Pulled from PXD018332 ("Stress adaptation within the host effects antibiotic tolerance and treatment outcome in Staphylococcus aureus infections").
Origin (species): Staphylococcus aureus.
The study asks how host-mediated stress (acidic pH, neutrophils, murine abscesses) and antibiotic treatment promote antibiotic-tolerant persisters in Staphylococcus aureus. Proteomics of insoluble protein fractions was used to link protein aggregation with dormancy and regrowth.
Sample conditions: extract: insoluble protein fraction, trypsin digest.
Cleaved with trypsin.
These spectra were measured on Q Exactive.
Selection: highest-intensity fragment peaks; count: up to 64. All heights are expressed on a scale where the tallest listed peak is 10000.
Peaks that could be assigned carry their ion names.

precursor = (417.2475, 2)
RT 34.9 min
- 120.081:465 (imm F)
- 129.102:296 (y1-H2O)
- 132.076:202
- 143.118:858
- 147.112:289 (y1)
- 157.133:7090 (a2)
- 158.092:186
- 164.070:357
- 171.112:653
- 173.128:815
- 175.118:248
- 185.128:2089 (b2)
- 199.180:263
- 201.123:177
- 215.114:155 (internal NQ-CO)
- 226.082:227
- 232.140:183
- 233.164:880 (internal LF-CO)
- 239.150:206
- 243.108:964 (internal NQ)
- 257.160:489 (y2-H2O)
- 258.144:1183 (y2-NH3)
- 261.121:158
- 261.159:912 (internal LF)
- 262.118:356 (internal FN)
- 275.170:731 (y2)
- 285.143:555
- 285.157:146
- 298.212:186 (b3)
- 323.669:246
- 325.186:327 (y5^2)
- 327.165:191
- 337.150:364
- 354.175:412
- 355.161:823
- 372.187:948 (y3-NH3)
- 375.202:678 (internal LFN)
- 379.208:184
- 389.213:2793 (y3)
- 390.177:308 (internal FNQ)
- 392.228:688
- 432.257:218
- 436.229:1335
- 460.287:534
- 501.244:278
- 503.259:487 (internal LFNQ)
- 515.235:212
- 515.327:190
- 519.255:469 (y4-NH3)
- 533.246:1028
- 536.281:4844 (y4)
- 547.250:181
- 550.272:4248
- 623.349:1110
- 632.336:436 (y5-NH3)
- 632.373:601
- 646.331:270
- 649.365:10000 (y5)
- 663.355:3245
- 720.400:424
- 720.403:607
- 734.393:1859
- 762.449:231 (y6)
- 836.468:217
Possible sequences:
1. AILFNQK	secure, 99%
Chemical formula: C39H64N10O10 | Backbone bonds with an ion: 6 of 6 | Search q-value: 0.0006 | Protein match: Glycerol kinase (glpK, P63741) | Protein positions: 17-23 | Organism: Staphylococcus aureus